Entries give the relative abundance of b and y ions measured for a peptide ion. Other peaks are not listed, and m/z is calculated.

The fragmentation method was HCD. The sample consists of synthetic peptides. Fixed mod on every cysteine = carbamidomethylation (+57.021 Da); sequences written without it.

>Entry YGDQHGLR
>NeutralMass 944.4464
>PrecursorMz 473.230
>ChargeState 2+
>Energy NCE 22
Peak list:
(175.119,351) <y1>
(221.092,139) <b2>
(241.645,35) <y4 2+>
(288.203,40) <y2>
(305.675,317) <y5 2+>
(336.119,273) <b3>
(345.224,685) <y3>
(363.188,441) <y6 2+>
(391.699,999) <y7 2+>
(482.283,663) <y4>
(601.237,334) <b5>
(610.342,318) <y5>
(658.258,75) <b6>
(725.369,155) <y6>
(771.342,252) <b7>
(782.390,268) <y7>
END

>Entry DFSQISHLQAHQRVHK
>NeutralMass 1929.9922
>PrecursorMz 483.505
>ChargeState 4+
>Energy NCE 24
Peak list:
(147.113,13) <y1>
(263.103,94) <b2>
(284.172,3) <y2>
(350.135,10) <b3>
(402.733,3) <y6 2+>
(418.571,8) <y10 3+>
(438.252,5) <y7 2+>
(447.581,34) <y11 3+>
(485.276,70) <y12 3+>
(502.281,7) <y8 2+>
(527.962,64) <y13 3+>
(556.973,999) <y14 3+>
(558.823,11) <y9 2+>
(591.277,2) <b5>
(595.636,10) <b15 3+>
(605.996,18) <y15 3+>
(627.352,15) <y10 2+>
(670.868,60) <y11 2+>
(727.410,61) <y12 2+>
(791.440,3) <y13 2+>
END

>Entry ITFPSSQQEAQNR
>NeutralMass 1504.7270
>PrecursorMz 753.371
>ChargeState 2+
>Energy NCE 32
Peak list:
(175.119,34) <y1>
(215.139,124) <b2>
(289.162,56) <y2>
(362.207,6) <b3>
(373.183,7) <y6 2+>
(417.220,59) <y3>
(480.728,17) <y8 2+>
(488.258,127) <y4>
(524.244,7) <y9 2+>
(572.771,999) <y10 2+>
(617.300,128) <y5>
(646.305,460) <y11 2+>
(745.359,177) <y6>
(873.417,115) <y7>
(960.449,215) <y8>
(1047.481,320) <y9>
(1144.534,897) <y10>
(1291.603,135) <y11>
(1392.650,29) <y12>
END

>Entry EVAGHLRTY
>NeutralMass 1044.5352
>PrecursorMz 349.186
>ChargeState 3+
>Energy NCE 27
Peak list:
(182.081,29) <y1>
(229.118,4) <b2>
(283.129,25) <y2>
(345.190,620) <y5 2+>
(373.701,499) <y6 2+>
(409.219,999) <y7 2+>
(439.230,125) <y3>
(458.754,45) <y8 2+>
(552.314,479) <y4>
(689.373,56) <y5>
(746.394,62) <y6>
(817.432,13) <y7>
END

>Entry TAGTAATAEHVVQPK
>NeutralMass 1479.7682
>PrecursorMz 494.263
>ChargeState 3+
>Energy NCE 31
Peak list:
(147.113,531) <y1>
(173.092,722) <b2>
(230.114,212) <b3>
(244.166,852) <y2>
(354.214,172) <y6 2+>
(504.777,273) <y9 2+>
(540.296,299) <y10 2+>
(575.814,336) <y11 2+>
(626.338,246) <y12 2+>
(654.849,999) <y13 2+>
(690.367,227) <y14 2+>
(707.420,205) <y6>
(836.462,192) <y7>
(907.500,227) <y8>
(1008.547,152) <y9>
END

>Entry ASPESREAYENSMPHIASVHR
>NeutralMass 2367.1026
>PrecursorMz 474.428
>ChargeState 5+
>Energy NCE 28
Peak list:
(156.593,25) <y2 2+>
(159.076,333) <b2>
(175.119,145) <y1>
(228.138,25) <y6 3+>
(306.175,153) <y8 3+>
(312.178,174) <y2>
(379.177,57) <b7 2+>
(410.233,255) <y7 2+>
(411.246,44) <y3>
(458.759,999) <y8 2+>
(498.278,168) <y4>
(524.279,147) <y9 2+>
(567.795,153) <y10 2+>
(569.315,454) <y5>
(600.605,57) <b16 3+>
(624.817,164) <y11 2+>
(661.987,215) <y17 3+>
(682.399,253) <y6>
(689.338,81) <y12 2+>
(705.001,245) <y18 3+>
(819.458,61) <y7>
(916.511,99) <y8>
END

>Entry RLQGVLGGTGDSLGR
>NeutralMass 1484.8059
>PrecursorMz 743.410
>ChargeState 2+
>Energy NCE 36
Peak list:
(175.119,284) <y1>
(232.140,55) <y2>
(270.192,27) <b2>
(345.224,46) <y3>
(398.251,30) <b3>
(432.257,999) <y4>
(455.272,18) <b4>
(554.341,116) <b5>
(604.305,24) <y6>
(667.425,126) <b6>
(705.353,22) <y7>
(724.446,75) <b7>
(762.374,58) <y8>
(781.468,68) <b8>
(819.396,197) <y9>
(882.516,50) <b9>
(932.480,159) <y10>
(939.537,50) <b10>
(1031.548,26) <y11>
(1054.564,674) <b11>
(1088.569,141) <y12>
(1141.596,146) <b12>
(1216.628,78) <y13>
(1254.680,50) <b13>
(1311.702,85) <b14>
(1329.712,155) <y14>
END

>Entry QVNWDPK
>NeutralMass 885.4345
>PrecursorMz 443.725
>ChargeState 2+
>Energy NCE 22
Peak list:
(147.113,31) <y1>
(228.134,57) <b2>
(244.166,999) <y2>
(273.140,8) <y4 2+>
(330.161,61) <y5 2+>
(342.177,20) <b3>
(359.193,161) <y3>
(528.257,12) <b4>
(545.272,94) <y4>
(643.283,142) <b5>
(659.315,228) <y5>
(758.383,25) <y6>
END

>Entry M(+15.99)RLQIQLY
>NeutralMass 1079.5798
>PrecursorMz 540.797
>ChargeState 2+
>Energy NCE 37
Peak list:
(182.081,477) <y1>
(273.147,305) <b4 2+>
(295.165,211) <y2>
(304.144,49) <b2>
(329.689,66) <b5 2+>
(393.718,12) <b6 2+>
(417.228,104) <b3>
(450.260,7) <b7 2+>
(545.286,999) <b4>
(658.370,550) <b5>
(786.429,579) <b6>
(899.513,63) <b7>
END